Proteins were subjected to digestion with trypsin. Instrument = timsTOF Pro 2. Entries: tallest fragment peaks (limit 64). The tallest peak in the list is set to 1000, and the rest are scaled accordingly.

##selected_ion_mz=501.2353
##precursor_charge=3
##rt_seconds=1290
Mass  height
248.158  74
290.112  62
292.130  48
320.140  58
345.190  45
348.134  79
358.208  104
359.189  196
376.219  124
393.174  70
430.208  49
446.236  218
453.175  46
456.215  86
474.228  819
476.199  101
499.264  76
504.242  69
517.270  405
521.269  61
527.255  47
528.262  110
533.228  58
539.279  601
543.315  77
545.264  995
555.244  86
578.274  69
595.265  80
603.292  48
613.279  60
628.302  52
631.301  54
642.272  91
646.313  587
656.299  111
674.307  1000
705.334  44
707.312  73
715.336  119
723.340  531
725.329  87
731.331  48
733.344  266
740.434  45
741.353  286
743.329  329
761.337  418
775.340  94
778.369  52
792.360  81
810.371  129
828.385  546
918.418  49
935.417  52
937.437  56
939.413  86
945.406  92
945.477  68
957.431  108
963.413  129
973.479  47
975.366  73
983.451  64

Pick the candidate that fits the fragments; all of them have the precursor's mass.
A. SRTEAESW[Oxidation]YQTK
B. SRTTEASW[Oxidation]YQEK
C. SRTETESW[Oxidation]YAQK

(A)

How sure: 0.90
Ion assignments: 248.16 is y2, 376.22 is y3, 539.28 is y4, 741.35 is y5, 828.39 is y6, 957.43 is y7, 345.19 is b3, 474.23 is b4, 545.26 is b5, 674.31 is b6, 761.34 is b7, 963.41 is b8, 358.21 is y3-H2O, 359.19 is y3-NH3, 521.27 is y4-H2O, 723.34 is y5-H2O, 810.37 is y6-H2O, 939.41 is y7-H2O, 456.22 is b4-H2O, 527.26 is b5-H2O, 656.30 is b6-H2O, 743.33 is b7-H2O, 945.41 is b8-H2O, 446.24 is a4, 517.27 is a5, 646.31 is a6, 733.34 is a7, 935.42 is a8, 290.11 is SW[Oxidation] internal, 292.13 is YQ internal, 393.17 is YQT internal, 453.18 is SW[Oxidation]Y internal